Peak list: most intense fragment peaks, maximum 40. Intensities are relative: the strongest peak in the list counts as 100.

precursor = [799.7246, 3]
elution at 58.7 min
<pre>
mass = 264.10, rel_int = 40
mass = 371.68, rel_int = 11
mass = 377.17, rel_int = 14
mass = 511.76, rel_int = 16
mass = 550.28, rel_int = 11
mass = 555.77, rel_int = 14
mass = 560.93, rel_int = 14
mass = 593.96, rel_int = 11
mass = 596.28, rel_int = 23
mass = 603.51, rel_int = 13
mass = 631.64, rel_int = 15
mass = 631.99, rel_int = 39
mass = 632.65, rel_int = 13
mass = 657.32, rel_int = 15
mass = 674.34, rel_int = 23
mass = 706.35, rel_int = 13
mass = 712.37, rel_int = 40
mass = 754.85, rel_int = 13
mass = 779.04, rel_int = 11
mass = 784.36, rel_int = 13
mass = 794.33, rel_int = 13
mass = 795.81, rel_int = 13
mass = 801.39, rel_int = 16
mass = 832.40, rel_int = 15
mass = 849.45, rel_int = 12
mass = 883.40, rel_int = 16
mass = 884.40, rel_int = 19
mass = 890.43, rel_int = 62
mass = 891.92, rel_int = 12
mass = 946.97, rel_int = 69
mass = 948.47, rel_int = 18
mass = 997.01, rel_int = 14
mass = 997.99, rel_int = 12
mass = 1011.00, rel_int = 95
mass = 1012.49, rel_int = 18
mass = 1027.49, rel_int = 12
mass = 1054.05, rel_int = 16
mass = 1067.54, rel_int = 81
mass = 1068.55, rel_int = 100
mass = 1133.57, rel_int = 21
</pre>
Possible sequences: {"LMDHVGTEPSIKEDQVIQLMN": 0.90}
Modified residues: none
Calculated monoisotopic mass: 2396.1716 Da
Mass error: -8.2 ppm
Bond coverage: 6 of 20
Protein: Dolichyl-diphosphooligosaccharide--protein glycosyltransferase subunit 2 (RPN2, P04844)
Residues: 218-238
Protein's organism: Homo sapiens
Neutral mass: 2396.152 Da
Termini: one end was not made by the enzyme
Stretches of unproven order: L1-V5, G6-E8, P9-V16, M20-N21
Peaks accounted for:
264.10 → y2
596.28 → b5
883.40 → b8
890.43 → b16++
946.97 → b17++
1011.00 → b18++
1067.54 → b19++

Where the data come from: The origin of the sample is Homo sapiens. Recorded for this sample: material: esophagogastric junction tissue. Proteolysis: trypsin. The mass spectrometer used for acquisition was autoflex.